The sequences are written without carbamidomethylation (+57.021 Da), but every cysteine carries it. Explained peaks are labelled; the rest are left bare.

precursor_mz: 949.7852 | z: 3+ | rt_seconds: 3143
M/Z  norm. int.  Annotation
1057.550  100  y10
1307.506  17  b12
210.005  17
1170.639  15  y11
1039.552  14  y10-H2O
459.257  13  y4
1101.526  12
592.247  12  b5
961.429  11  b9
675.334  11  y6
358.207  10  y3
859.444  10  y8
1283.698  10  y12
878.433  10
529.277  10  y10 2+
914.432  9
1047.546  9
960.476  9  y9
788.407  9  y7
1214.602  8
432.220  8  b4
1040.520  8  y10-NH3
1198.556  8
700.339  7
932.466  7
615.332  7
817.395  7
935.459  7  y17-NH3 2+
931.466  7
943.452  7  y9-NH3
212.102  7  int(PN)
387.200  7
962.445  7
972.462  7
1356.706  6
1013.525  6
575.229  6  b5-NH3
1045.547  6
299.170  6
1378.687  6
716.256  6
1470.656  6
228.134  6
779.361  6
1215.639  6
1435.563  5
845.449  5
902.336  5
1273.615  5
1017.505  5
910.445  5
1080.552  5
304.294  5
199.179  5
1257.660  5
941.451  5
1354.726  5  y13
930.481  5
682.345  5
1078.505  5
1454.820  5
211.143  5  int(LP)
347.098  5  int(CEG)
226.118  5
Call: QFGVCPNSACEGWALLPTALTDTPNK
How sure: 90%
Other candidates: n/a
Modifications: only the fixed ones
Calculated monoisotopic mass: 2846.3368 Da
Precursor mass error: -1.0 ppm
Intensity explained: 53%
Bond coverage: 14 of 25
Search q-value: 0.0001
Species: Toxoplasma gondii
Order not fixed by the main ion series: Q1-V4, P6-A9, C10-G12, T21-D22, P24-K26

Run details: Sample origin: Toxoplasma gondii GT1. Experimental condition: material: tachyzoites. Digestion: trypsin. Instrument | Q Exactive.